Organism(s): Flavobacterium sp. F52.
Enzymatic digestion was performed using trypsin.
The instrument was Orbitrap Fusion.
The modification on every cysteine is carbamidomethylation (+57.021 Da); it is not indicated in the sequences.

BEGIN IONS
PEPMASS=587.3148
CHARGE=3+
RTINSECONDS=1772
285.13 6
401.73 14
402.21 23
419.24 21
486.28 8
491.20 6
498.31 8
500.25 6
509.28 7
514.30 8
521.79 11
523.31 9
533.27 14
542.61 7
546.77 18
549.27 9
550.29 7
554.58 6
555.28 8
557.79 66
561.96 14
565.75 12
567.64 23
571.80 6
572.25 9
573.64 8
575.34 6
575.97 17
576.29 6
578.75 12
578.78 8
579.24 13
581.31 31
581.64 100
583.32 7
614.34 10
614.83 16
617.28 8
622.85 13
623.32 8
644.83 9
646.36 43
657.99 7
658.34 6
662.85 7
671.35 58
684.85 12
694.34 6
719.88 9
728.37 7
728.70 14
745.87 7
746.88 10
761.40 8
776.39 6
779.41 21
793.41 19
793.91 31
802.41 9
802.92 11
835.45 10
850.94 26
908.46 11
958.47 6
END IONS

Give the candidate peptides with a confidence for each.
* RINRPSQFDLNPFR - 0.99

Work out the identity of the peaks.
402.21,y3-17
419.24,y3
523.31,b4-17
533.27,y4
549.27,b9-17^2
557.79,b9^2
581.31,prec-18^3
581.64,prec-17^3
614.34,b10^2
646.36,y5
671.35,b11^2
719.88,b12^2
745.87,y12^2
761.40,y6
793.41,b13^2
793.91,y13-17^2
802.41,y13^2
802.92,y13^2 isotope
835.45,b7-17
908.46,y7

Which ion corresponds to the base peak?
The signal at m/z 581.64 is annotated prec-17^3: the whole peptide after loss of ammonia.

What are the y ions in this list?
y3, y4, y5, y6, y7, y12 and y13.

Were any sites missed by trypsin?
Missed sites: 1, after R1.